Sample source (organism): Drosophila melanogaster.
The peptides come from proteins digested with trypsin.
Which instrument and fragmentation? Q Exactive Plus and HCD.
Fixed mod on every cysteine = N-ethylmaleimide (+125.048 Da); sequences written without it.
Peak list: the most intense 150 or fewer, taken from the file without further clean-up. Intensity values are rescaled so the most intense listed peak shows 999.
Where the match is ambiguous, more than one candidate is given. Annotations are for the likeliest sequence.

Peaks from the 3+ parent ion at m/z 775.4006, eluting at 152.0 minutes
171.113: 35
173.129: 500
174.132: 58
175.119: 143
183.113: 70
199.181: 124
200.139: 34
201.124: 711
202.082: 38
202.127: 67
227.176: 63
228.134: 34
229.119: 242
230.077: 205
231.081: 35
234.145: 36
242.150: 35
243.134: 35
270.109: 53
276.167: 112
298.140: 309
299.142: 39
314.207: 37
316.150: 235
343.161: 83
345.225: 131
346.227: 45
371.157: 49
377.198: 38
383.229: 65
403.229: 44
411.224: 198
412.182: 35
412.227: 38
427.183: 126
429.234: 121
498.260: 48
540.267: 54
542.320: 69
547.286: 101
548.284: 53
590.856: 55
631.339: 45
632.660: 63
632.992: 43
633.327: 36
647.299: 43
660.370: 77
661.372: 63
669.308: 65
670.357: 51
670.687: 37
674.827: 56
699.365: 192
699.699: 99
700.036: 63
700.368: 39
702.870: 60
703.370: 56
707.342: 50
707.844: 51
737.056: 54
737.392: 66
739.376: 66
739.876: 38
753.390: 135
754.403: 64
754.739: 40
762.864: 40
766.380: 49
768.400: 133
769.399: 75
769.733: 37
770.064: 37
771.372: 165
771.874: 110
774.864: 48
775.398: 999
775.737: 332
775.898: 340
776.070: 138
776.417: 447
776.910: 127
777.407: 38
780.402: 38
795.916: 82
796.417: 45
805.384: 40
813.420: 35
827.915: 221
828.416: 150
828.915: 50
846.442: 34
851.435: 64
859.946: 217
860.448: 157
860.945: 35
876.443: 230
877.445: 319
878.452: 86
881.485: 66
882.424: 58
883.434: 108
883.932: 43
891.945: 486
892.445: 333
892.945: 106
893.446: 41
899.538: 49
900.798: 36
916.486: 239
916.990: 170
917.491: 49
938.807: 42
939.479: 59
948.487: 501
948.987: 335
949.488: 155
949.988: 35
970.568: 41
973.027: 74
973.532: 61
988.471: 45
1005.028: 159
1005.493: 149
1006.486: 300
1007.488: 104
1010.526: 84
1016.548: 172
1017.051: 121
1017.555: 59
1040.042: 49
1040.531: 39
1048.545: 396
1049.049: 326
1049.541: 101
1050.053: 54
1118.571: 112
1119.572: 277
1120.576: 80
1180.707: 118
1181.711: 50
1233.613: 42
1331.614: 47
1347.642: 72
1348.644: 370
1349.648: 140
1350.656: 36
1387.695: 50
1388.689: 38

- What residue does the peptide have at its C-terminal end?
  Arginine [R].

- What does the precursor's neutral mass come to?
  2323.180 Da, calculated as (m/z − 1.00728) × 3.

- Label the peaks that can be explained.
  175.12 y1 | 276.17 y2 | 753.39 y6 | 377.20 y6(2+) | 882.42 y7 | 498.26 y8(2+) | 707.34 y11(2+) | 771.37 y12(2+) | 827.92 y13(2+) | 891.95 y14(2+) | 948.49 y15(2+) | 1005.03 y16(2+) | 670.36 y16(3+) | 1048.55 y17(2+) | 699.37 y17(3+) | 737.06 y18(3+) | 229.12 b2 | 316.15 b3 | 429.23 b4 | 542.32 b5 | 739.38 y12-CH4SO(2+) | 762.86 y12-NH3(2+) | 795.92 y13-CH4SO(2+) | 859.95 y14-CH4SO(2+) | 883.43 y14-NH3(2+) | 916.49 y15-CH4SO(2+) | 939.48 y15-H2O(2+) | 973.03 y16-CH4SO(2+) | 1016.55 y17-CH4SO(2+) | 298.14 b3-H2O | 411.22 b4-H2O | 201.12 a2 | 775.40 prec(3+) | 199.18 int(LL-CO) | 227.18 int(LL) | 242.15 int(LQ) | 243.13 int(LE) | 314.21 int(LSL) | 202.13 a2 13C | 299.14 b3-H2O 13C | 412.23 b4-H2O 13C | 670.69 y16(3+) 13C | 699.70 y17(3+) 13C | 700.04 y17(3+) 13C2 | 700.37 y17(3+) 13C3 | 707.84 y11(2+) 13C | 737.39 y18(3+) 13C | 739.88 y12-CH4SO(2+) 13C | 771.87 y12(2+) 13C | 775.74 prec(3+) 13C | 776.07 prec(3+) 13C2 | 796.42 y13-CH4SO(2+) 13C | 828.42 y13(2+) 13C | 828.92 y13(2+) 13C2 | 860.45 y14-CH4SO(2+) 13C | 860.95 y14-CH4SO(2+) 13C2 | 883.93 y14-NH3(2+) 13C | 892.45 y14(2+) 13C | 892.95 y14(2+) 13C2 | 893.45 y14(2+) 13C3 | 916.99 y15-CH4SO(2+) 13C | 917.49 y15-CH4SO(2+) 13C2 | 948.99 y15(2+) 13C | 949.49 y15(2+) 13C2 | 949.99 y15(2+) 13C3 | 973.53 y16-CH4SO(2+) 13C | 1017.05 y17-CH4SO(2+) 13C | 1017.56 y17-CH4SO(2+) 13C2 | 1049.05 y17(2+) 13C

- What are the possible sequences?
  * DLSLLQIQM[+15.9949]RDLEGYKETR, very strong